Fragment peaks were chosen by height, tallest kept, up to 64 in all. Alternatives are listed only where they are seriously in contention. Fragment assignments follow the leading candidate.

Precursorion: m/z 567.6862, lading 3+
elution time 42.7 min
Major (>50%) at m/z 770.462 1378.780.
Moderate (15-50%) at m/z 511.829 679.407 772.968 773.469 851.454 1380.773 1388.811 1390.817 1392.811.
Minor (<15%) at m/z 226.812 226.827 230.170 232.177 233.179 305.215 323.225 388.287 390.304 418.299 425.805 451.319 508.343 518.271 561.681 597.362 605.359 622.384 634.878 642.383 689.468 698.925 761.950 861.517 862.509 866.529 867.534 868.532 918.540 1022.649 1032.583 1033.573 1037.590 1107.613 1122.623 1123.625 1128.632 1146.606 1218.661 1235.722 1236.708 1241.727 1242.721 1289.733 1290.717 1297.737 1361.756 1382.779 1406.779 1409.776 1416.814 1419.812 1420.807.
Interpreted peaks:
y(1): 451.319
y(2): 508.343
y(3): 622.384
y(4): 679.407
y(6): 851.454
y(7)(2+): 642.383
b(1): 418.299
b(2)(2+): 425.805
b(4): 1022.649
b(4)(2+): 511.829
b(6)(2+): 597.362
y(3)-NH3: 605.359
a(1): 390.304
precursor-H2O(3+): 561.681
intact tag: 305.215
Top hit: [TMTpro]-LK[TMTpro]GDGNGK[TMTpro]
Confidence: high, 99%
PTMs: a TMTpro tag on the N-terminus, a TMTpro tag on K2 and a TMTpro tag on K8; Molecular formula: C56[13C]21H132N14[15N]6O21; Monoisotopic mass: 1700.0403 Da; Matched intensity: 24%; Source protein: Proline--tRNA ligase (proS, Q6MIW2); Position in protein: 99-106; Protein's organism: Bdellovibrio bacteriovorus; Measured neutral mass: 1700.037 Da

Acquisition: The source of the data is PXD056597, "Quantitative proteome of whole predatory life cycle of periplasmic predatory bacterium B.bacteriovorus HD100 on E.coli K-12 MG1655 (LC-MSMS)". Species sampled: Bdellovibrio bacteriovorus HD100. Sample details: strain: HD100 and K-12 MG1655; material: cell pellet; genotype: wild type; medium: Ca/HEPES buffer. Protease used: trypsin. Instrument = Orbitrap Fusion Lumos.